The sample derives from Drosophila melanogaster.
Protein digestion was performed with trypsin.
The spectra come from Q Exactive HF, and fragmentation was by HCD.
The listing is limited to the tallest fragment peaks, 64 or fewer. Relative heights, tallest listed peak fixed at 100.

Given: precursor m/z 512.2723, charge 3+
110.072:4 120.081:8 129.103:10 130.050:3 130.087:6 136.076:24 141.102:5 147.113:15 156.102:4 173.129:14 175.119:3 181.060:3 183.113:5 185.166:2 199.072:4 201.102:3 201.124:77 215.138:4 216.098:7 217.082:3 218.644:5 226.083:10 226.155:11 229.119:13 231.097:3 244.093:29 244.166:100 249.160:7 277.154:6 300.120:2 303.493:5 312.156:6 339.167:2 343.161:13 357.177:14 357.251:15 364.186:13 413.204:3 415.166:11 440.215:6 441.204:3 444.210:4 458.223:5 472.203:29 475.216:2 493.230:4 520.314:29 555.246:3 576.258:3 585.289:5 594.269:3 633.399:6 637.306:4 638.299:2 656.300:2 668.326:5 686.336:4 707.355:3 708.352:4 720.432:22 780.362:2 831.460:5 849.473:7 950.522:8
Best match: DINELTESIYIPK
Est. probability: 99%
PTMs: none | Formula: C69H111N15O24 | Calculated monoisotopic mass: 1533.7926 Da | Precursor mass error: +1.6 ppm | Share of listed intensity explained: 81% | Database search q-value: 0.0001 | Protein: V-type proton ATPase catalytic subunit A isoform 2 (Vha68-2, Q27331) | Residues: 106-118 | Organism: Drosophila melanogaster | Order taken from the database: D1-I2
Fragment ions: 147.113 = y1, 244.166 = y2, 357.251 = y3, 520.314 = y4, 633.399 = y5, 720.432 = y6, 849.473 = y7, 950.522 = y8, 229.119 = b2, 343.161 = b3, 472.203 = b4, 585.289 = b5, 686.336 = b6, 129.103 = y1-H2O, 130.087 = y1-NH3, 226.155 = y2-H2O, 831.460 = y7-H2O, 668.326 = b6-H2O, 201.124 = a2, 444.210 = a4, 199.072 = int(ES-H2O), 215.138 = int(LT), 216.098 = int(NE-CO), 217.082 = int(ES), 226.083 = int(NE-H2O), 231.097 = int(TE), 244.093 = int(NE), 249.160 = int(IY-CO), 277.154 = int(IY), 339.167 = int(INE-H2O), 357.177 = int(INE), 364.186 = int(SIY), 458.223 = int(NELT), 493.230 = int(ESIY), 136.076 = Y immonium